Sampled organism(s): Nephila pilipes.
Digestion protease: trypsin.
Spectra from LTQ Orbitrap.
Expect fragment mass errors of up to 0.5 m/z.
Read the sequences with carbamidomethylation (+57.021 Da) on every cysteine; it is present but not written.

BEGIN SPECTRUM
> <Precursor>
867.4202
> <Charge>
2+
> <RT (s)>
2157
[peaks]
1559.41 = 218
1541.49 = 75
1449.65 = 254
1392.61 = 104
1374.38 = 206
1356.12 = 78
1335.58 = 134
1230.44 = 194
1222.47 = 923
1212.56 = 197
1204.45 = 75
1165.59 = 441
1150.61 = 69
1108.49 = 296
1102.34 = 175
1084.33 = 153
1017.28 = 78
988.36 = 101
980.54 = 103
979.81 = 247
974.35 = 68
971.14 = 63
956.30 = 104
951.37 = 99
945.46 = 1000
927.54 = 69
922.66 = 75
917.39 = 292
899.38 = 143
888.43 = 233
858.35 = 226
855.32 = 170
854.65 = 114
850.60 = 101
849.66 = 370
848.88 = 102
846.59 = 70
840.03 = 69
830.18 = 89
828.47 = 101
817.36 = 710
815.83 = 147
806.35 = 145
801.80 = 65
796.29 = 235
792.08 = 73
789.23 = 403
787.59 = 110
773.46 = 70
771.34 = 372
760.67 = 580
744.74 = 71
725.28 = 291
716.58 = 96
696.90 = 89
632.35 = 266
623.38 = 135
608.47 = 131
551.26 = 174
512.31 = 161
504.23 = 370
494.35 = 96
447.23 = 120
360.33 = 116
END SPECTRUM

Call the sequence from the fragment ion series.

The precursor has m/z 867.4202 and charge 2+, which gives a neutral mass of 1732.826 Da.

y series from the C-terminal end, starting value H2O + H+ (19.018):
y(n) 360.33: +341.31 = an unassigned stretch
y(n) 447.23: +86.90 = S
y(n) 504.23: +57.00 = G
y(n) 632.35: +128.12 = K/Q
y(n) 817.36: +185.01 = tentatively A + N, or G + K/Q, order unknown
y(n) 888.43: +71.07 = A
y(n) 945.46: +57.03 = G
y(n) 1108.49: +163.03 = Y
y(n) 1165.59: +57.10 = G
y(n) 1222.47: +56.88 = G
y(n) 1335.58: +113.11 = L/I
y(n) 1392.61: +57.03 = G
y(n) 1449.65: +57.04 = G
Taking the last y ion from MH+ leaves 284.18 = tentatively F + H, or H + M(+15.99), or K/Q + R, order unknown

b ladder from the N-terminus, baseline proton = 1.007:
b(n) 512.31: +511.30 = an unassigned stretch
b(n) 789.23: +276.92 = tentatively N + Y, order unknown
b(n) 846.59: +57.36 = G
b(n) 917.39: +70.80 = A
b(n) 974.35: +56.96 = G
b(n) 1102.34: +127.99 = K/Q
b(n) 1230.44: +128.10 = K/Q

Putting the steps together: {284.18}GGLGGYGAG(K/Q)(K/Q)GS{341.31}. This is not a full sequence. Mass does not tell L from I, so L stands for either.

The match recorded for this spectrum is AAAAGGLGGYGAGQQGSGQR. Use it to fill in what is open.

Gap 284.18 -> AAAA (284.148)
Gap 341.31 -> GQR (341.181)
Its calculated mass is 1732.824 Da, and the precursor gives 1732.826.

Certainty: 99%
Peak identities:
945.46	y10
1222.47	y13
817.36	y8
760.67	y17²⁺ or y7
1165.59	y12
789.23	b10
771.34	b10-H2O
504.23	y5
1108.49	y11
917.39	b12
725.28	y16²⁺
632.35	y6
1449.65	y16
796.29	y18²⁺
888.43	y9
858.35	p-H2O²⁺
1212.56	b15-H2O
1230.44	b15
1102.34	b14
551.26	b8-H2O
512.31	b7
899.38	b12-H2O
1335.58	y14
608.47	b9-H2O
447.23	y4
360.33	y3
956.30	b13-H2O
1392.61	y15
828.47	b11-H2O
494.35	b7-H2O
696.90	y15²⁺
1541.49	b19-H2O
1204.45	y13-H2O
846.59	b11
927.54	y10-H2O
974.35	b13